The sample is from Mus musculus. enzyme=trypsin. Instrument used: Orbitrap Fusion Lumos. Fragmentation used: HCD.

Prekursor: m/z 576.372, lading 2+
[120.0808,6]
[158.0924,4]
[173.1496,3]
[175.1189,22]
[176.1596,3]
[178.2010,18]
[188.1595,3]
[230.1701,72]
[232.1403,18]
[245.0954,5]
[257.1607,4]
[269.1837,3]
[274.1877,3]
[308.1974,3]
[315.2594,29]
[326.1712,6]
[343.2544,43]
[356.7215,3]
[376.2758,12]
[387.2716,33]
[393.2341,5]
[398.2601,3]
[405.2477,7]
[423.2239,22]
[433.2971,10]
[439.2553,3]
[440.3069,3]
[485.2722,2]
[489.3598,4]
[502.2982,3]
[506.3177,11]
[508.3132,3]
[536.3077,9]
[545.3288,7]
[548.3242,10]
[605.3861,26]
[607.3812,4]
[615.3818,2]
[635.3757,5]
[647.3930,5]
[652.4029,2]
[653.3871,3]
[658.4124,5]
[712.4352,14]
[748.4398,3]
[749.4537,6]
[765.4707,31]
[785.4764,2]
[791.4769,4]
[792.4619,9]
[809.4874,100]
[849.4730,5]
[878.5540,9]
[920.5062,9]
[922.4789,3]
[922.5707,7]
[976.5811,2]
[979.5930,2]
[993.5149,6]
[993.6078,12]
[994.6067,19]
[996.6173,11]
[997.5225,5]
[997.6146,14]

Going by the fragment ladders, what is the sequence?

For precursor m/z 576.372 and charge 2+: neutral mass 1150.729 Da.

y ladder, starting at 19.018 for water plus a proton, read from the C-terminus:
y1 175.1189: +156.1011 = R
y2 274.1877: +99.0688 = V
y3 387.2716: +113.0839 = L/I
y4 502.2982: +115.0266 = D
y5 615.3818: +113.0836 = L/I
y6 712.4352: +97.0534 = P
y7 809.4874: +97.0522 = P
From the final y ion to the whole peptide (MH+): 342.25 = L/I with the terminal +229.16

From the N-terminus, the b series, with one proton (1.007) as its origin:
b1 343.2544: +342.2471 = L/I with the terminal +229.16
b2 440.3069: +97.0525 = P
b ion 765.4707: +325.1638 = a gap (residues unknown)
b ion 878.5540: +113.0833 = L/I
Subtract the last b ion from the whole peptide (MH+, less water): 255.17 = a gap that could be R + V

The peptide comes out as [TMT6plex]-LPPIDLVR, calculated mass 1150.728 Da. Note that the steps do not separate L from I.

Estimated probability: 0.99
Marked peaks:
158.0924  y1-NH3
175.1189  y1
230.1701  tag ion
257.1607  y2-NH3
274.1877  y2
308.1974  y5^2+
315.2594  a1
326.1712  internal PID
343.2544  b1
356.7215  y6^2+
387.2716  y3
405.2477  y7^2+
423.2239  internal PPID
439.2553  internal PIDL
440.3069  b2
485.2722  y4-NH3
502.2982  y4
536.3077  internal PPIDL
615.3818  y5
635.3757  internal PPIDLV
712.4352  y6
765.4707  b5
791.4769  y7-H2O
792.4619  y7-NH3
809.4874  y7
878.5540  b6